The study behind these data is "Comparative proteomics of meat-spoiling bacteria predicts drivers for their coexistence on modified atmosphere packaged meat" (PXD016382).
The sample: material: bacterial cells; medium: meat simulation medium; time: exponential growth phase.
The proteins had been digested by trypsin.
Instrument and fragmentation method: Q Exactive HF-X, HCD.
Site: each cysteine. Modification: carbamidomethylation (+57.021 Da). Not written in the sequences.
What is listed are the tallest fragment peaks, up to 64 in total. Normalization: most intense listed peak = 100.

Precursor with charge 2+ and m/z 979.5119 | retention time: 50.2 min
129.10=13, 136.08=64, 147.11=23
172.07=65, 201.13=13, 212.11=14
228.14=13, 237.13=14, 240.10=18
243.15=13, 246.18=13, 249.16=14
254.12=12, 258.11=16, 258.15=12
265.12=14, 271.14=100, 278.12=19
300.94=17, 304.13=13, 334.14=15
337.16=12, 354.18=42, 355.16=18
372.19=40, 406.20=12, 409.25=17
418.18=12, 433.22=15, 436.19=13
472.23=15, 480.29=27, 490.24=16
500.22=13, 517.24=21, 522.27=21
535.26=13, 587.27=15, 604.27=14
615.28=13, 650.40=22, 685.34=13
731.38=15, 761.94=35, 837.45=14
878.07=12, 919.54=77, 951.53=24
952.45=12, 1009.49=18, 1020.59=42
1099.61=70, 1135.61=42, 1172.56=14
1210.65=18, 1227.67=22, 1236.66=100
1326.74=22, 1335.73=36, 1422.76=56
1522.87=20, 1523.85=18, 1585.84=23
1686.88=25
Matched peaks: 1236.66 -> y12, 919.54 -> y9, 136.08 -> immonium Y, 1422.76 -> y14, 1020.59 -> y10, 1135.61 -> y11, 1335.73 -> y13, 480.29 -> y4, 1686.88 -> y16, 147.11 -> y1, 1585.84 -> y15, 650.40 -> y6, 355.16 -> b4-H2O, 409.25 -> y3, 129.10 -> y1-H2O, 246.18 -> y2, 254.12 -> b3-H2O, 258.15 -> internal GVT
Suggested sequence: DGVTYSVTDTPTAGLAYVK
Match confidence: good
Mods: none
Chemical formula: C87H136N20O31
Mass error: +21.0 ppm
Bonds covered: 13 of 18
Protein: Peptidase (CNY62_04240, A0A1D2LLK9)
Species: Brochothrix thermosphacta
Order taken from the database: D1-V3, P11-A13, G14-L15